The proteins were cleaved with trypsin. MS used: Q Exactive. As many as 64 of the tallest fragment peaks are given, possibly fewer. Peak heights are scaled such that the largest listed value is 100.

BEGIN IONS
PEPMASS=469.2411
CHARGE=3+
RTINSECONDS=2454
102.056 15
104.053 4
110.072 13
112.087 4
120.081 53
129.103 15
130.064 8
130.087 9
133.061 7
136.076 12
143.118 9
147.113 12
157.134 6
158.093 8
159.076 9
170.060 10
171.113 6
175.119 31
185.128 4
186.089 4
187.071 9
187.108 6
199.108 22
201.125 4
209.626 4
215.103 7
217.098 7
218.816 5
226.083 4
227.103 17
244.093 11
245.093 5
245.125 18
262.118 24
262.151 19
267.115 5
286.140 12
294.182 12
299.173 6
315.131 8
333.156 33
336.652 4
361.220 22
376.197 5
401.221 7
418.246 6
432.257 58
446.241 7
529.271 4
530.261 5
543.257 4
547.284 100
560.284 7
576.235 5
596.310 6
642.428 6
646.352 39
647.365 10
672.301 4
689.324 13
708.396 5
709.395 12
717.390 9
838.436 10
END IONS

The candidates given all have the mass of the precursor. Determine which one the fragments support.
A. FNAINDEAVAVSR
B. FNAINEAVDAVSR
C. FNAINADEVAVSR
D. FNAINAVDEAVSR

B - FNAINEAVDAVSR. Ion types: b and y; matched: 8 for A, 12 for B, 8 for C and 8 for D.

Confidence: confident
Marked peaks: imm E = 102.056, imm R-NH3 = 112.087, imm F = 120.081, int. AV-CO = 143.118, int. AI-CO = 157.134, y1-NH3 = 158.093, int. DA-CO = 159.076, int. AV = 171.113, y1 = 175.119, int. AI = 185.128, int. NA = 186.089, int. DA = 187.071, int. VS = 187.108, int. VD = 215.103, int. NE-H2O = 226.083, int. NE = 244.093, b2-NH3 = 245.093, y2-NH3 = 245.125, b2 = 262.118, y2 = 262.151, int. AVD = 286.140, int. NAI = 299.173, int. NEA = 315.131, b3 = 333.156, y3 = 361.220, a4 = 418.246, y4 = 432.257, b4 = 446.241, y5-H2O = 529.271, y5-NH3 = 530.261, b5-NH3 = 543.257, y5 = 547.284, b5 = 560.284, y6 = 646.352, b6-NH3 = 672.301, b6 = 689.324, y7 = 717.390